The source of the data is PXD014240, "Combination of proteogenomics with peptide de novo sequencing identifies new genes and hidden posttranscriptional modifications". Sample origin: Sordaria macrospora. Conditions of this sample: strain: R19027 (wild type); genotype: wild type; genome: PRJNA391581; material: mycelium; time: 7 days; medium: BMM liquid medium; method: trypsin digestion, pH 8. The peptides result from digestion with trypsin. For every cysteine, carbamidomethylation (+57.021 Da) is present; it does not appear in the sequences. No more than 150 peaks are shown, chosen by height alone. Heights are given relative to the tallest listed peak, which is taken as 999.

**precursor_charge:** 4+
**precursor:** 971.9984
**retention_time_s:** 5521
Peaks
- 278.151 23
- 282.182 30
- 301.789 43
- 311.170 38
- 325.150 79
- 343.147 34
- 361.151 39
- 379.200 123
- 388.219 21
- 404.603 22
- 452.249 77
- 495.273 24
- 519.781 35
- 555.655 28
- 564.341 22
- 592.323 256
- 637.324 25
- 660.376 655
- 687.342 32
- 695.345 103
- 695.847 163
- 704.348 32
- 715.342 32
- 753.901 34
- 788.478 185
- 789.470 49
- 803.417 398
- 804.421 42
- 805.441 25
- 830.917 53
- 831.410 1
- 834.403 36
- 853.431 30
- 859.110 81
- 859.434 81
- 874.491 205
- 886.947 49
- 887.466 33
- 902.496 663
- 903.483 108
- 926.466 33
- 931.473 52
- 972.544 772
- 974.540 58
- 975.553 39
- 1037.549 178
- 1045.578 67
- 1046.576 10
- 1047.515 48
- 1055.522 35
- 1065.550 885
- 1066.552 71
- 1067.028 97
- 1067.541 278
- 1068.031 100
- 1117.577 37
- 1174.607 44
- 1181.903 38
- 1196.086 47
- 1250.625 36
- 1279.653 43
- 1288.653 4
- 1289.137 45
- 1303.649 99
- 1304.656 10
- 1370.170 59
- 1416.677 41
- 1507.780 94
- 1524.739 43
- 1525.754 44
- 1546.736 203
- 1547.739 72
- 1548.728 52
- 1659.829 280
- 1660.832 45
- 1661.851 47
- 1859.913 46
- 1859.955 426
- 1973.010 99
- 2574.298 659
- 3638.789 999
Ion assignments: y2 +MK 278.151 | y3 +T 379.200 | y6 +PAI 660.376 | y7 +K 788.478 | y8 +W 974.540 | y9 +A 1045.578 | y10 +E 1174.607 | y11 +E 1303.649 | y13 +NE 1546.736 | y14 +L 1659.829 | y15++ +I 886.947 | y16 +S 1859.955 | y17 +L 1973.010 | y18++ +C 1067.028 | y23 2574.298 | y32 3638.789 | PNV internal 311.170 | TVC internal 361.151 | PPLFH internal 592.323 | y9 13C 1046.576 | y11 13C 1304.656 | y13 13C 1547.739 | y14 13C 1660.832
Rank 1: FVPPLFHPNVYPSGTVCLSILNEEEAWKPAITMK
Match confidence: 0.90
Modifications: only the fixed ones; Monoisotopic mass: 3883.9681 Da; Matched intensity: 44%; Bonds covered: 16 of 33; Organism: Sordaria macrospora; Order taken from the database: F1-V2, P3-Y11, P12-V16, N22-E23, P29-I31, M33-K34